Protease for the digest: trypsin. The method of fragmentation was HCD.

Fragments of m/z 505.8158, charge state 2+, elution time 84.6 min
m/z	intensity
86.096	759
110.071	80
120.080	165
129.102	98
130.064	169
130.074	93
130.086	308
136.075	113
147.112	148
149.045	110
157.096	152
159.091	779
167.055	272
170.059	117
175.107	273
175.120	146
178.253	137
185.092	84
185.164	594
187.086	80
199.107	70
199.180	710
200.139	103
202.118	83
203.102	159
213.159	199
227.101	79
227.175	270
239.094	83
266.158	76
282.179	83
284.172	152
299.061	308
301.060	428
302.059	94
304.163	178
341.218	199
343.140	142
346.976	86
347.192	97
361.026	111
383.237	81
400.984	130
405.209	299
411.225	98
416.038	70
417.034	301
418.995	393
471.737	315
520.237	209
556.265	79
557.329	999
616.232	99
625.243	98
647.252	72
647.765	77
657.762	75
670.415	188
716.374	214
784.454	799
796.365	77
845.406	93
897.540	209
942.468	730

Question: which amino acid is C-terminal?
K, that is, lysine.

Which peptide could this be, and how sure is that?
- ILNIPLAEK 99%

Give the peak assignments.
y1+ = 147.112, y3+ = 347.192, y5+ = 557.329, y6+ = 670.415, y7+ = 784.454, y8+ = 897.540, b2+ = 227.175, b3+ = 341.218, y1-H2O+ = 129.102, y1-NH3+ = 130.086, a2+ = 199.180, internal PLA = 282.179, internal PLAE = 411.225, Imm-L/I = 86.096

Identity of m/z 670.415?
The peak at m/z 670.415 is y6+: the last 6 residues (IPLAEK), charge 1+.